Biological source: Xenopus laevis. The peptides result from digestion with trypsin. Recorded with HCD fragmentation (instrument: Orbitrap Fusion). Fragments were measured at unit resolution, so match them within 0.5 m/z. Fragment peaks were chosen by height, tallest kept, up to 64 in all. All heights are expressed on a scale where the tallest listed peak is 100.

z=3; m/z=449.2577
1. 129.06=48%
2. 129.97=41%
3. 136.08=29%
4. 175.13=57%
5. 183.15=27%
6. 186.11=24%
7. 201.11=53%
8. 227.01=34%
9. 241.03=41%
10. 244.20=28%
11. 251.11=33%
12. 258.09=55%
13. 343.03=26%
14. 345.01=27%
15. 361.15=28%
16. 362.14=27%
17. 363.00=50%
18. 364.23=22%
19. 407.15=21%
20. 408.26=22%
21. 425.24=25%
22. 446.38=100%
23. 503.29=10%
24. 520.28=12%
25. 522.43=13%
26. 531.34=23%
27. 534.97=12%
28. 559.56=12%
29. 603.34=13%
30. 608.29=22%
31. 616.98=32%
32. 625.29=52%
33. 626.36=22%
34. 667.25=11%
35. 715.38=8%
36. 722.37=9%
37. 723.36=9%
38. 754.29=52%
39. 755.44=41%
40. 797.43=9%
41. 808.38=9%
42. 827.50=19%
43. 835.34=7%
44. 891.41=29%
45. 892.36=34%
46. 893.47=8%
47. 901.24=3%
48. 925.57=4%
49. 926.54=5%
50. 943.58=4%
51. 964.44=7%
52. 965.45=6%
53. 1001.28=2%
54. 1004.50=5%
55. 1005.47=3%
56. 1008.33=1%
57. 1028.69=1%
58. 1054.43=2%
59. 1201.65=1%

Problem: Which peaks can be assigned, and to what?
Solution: y1 (175.13), a2 (201.11), b6^2 (361.15), y3-18 (407.15), y3-17 (408.26), y3 (425.24), y7^2 (446.38), y4-18 (520.28), y9^2 (559.56), y10^2 (616.98), y5 (625.29), y5+i (626.36), y6 (754.29), b7 (808.38), y7 (891.41), y8 (1004.50), y8+i (1005.47)

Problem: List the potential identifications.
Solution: LDLIHESILHR
Probability correct: 99%

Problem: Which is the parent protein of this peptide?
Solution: Eukaryotic translation initiation factor 4 gamma 2 (XELAEV_18021771mg, A0A974HML4), residues 328 to 338; number of other genes with the same peptide: 3.

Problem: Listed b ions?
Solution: b6 and b7.

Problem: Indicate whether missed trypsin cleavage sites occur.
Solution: No.